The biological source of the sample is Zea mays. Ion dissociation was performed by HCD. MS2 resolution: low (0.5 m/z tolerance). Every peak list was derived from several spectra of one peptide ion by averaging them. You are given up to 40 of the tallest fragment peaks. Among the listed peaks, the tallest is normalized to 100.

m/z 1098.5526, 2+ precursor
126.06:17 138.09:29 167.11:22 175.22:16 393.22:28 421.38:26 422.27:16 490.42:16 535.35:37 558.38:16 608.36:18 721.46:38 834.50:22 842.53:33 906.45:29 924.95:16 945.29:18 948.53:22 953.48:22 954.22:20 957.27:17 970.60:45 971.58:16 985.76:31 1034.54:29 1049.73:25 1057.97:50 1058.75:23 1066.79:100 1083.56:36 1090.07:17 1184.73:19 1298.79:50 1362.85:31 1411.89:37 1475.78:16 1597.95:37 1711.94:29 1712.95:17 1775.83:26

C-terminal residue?
Arginine (R)

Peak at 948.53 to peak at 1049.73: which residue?
Gap: 101.20 | Match: threonine (T) | Residue mass: 101.05

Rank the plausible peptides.
1. LLGHNGEINTIQGNLNWM(ox)R (0.90)
2. LLGHNGEINTIQGNLNW(ox)MR (0.10)

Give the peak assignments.
y1 = 175.22; a4 = 393.22; b4 = 421.38; y3-H2O = 490.42; b5 = 535.35; b7 = 721.46; b8 = 834.50; y7 = 906.45; b9 = 948.53; y16^2 = 957.27; y17^2 = 985.76; y8 = 1034.54; b10 = 1049.73; y11 = 1362.85; y12 = 1475.78; y15 = 1775.83